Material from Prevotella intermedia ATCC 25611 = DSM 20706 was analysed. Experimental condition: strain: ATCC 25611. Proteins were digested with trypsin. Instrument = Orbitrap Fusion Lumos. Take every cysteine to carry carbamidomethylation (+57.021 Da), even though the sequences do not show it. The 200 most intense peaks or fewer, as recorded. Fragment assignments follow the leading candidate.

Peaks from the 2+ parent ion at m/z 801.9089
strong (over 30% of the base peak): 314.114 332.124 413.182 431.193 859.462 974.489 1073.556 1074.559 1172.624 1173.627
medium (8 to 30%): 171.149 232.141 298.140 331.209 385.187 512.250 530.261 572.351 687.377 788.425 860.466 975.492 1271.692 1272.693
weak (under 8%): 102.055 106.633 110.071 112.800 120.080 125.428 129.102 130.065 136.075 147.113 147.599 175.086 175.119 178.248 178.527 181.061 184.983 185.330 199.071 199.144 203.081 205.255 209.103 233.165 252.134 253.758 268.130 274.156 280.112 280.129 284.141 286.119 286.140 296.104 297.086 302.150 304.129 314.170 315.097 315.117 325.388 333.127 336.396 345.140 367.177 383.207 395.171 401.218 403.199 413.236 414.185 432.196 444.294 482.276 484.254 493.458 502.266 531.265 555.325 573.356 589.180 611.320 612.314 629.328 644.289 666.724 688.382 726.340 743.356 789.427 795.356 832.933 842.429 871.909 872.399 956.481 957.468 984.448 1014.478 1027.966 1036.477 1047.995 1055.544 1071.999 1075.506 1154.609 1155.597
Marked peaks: y1 +R = 175.119; y2 +G = 232.141; y3 +V = 331.209; y4 +I = 444.294; y5 +Q = 572.351; y6 +D = 687.377; y7 +T = 788.425; y8 +A = 859.462; y9 +D = 974.489; y10 +V = 1073.556; y11 +V = 1172.624; y12 +V = 1271.692; b2 +EW(ox) = 332.124; b3 +V = 431.193; b4 +V = 530.261; b5 +V = 629.328; y5-NH3 = 555.325; y8-NH3 = 842.429; y9-H2O = 956.481; y9-NH3 = 957.468; y10-H2O = 1055.544; y11-H2O = 1154.609; y11-NH3 = 1155.597; b2-H2O = 314.114; b3-H2O = 413.182; b4-H2O = 512.250; b5-H2O = 611.320; b6-H2O = 726.340; a1 = 102.055; a2 = 304.129; a3 = 403.199; a4 = 502.266; VV-CO internal = 171.149; VV internal = 199.144; W(ox)V-CO internal = 274.156; VDA internal = 286.140; W(ox)V internal = 302.150; VVD internal = 314.170; TDQ internal = 345.140; W(ox)VV internal = 401.218; VVVD internal = 413.236; b2-H2O isotope = 315.117; b2 isotope = 333.127; b3-H2O isotope = 414.185; b3 isotope = 432.196; b4 isotope = 531.265; y5 isotope = 573.356; y6 isotope = 688.382; y7 isotope = 789.427; y8 isotope = 860.466; y9 isotope = 975.492; y10 isotope = 1074.559; y11 isotope = 1173.627; y12 isotope = 1272.693
Candidate peptides:
1) EW(ox)VVVDATDQIVGR	more likely than not, 75%
2) anything else	less likely, 25%